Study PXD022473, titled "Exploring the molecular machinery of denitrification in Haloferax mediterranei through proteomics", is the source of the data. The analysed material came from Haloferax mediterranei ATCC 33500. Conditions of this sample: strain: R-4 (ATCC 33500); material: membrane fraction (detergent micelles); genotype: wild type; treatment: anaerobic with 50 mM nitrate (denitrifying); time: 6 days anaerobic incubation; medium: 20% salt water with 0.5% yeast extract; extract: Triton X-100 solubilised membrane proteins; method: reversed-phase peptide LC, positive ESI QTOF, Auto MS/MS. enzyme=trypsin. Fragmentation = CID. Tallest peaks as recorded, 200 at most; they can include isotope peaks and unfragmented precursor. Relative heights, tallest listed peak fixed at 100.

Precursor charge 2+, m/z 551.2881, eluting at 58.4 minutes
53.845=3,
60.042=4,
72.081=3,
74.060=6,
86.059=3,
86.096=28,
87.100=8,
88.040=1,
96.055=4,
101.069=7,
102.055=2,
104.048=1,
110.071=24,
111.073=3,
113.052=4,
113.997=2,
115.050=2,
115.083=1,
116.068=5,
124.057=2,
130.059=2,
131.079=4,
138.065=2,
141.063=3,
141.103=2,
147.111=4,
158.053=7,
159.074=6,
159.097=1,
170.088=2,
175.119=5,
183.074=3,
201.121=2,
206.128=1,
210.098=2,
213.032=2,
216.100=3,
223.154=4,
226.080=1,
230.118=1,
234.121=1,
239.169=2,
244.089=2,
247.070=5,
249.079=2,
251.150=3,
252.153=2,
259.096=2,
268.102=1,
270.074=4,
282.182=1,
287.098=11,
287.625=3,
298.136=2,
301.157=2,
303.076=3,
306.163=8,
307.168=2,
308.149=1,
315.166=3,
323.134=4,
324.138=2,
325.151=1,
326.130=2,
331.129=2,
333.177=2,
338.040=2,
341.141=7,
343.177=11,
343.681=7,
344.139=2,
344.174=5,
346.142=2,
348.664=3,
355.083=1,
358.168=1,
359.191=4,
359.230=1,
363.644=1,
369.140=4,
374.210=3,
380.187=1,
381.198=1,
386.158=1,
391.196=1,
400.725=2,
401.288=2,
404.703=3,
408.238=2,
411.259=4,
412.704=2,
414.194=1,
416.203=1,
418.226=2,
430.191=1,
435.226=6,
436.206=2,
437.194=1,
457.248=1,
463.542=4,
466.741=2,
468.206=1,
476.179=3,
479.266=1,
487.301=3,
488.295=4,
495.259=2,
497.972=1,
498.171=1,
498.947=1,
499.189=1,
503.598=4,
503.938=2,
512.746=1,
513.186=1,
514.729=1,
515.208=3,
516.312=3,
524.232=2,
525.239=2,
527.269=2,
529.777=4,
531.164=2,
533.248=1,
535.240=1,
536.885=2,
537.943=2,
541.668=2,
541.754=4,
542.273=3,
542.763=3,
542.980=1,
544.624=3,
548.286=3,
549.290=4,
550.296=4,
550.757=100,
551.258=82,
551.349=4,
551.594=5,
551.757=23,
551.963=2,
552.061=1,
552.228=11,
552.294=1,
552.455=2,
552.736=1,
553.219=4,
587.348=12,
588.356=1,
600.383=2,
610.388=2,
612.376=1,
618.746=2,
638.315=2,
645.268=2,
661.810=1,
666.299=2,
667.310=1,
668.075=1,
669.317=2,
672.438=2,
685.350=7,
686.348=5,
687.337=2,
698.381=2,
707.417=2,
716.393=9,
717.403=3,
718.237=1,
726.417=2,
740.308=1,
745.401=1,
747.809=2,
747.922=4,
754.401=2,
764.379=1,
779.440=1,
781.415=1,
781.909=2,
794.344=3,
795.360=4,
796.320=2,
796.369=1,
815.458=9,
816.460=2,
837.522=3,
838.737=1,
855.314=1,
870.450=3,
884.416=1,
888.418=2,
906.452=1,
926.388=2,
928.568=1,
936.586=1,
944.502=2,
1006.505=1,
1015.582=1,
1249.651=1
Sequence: (carb)-NEVEADLIR
Est. probability: 85%
Alternatives: nothing close
PTMs: carbamylation on the N-terminus; Elemental formula: C45H76N14O18; Theoretical neutral mass: 1100.5462 Da; Error: +14.0 ppm; Explained intensity: 15%; From protein: A-type ATP synthase subunit C (atpC, I3R1C9); Position in protein: 119-127; Protein's organism: Haloferax mediterranei; Precursor neutral mass: 1100.562 Da
Fragment ions:
  72.081 V immonium
  86.096 L/I immonium
  88.040 D immonium
  102.055 E immonium
  130.059 a1
  158.053 b1
  175.119 y1
  270.074 b2-NH3
  287.098 b2
  358.168 a3
  369.140 b3-NH3
  401.288 y3
  408.238 y7²⁺
  515.208 b4
  516.312 y4
  542.273 precursor-H2O²⁺
  587.348 y5
  588.356 y5 13C
  698.381 y6-H2O
  716.393 y6
  815.458 y7
  816.460 y7 13C
  944.502 y8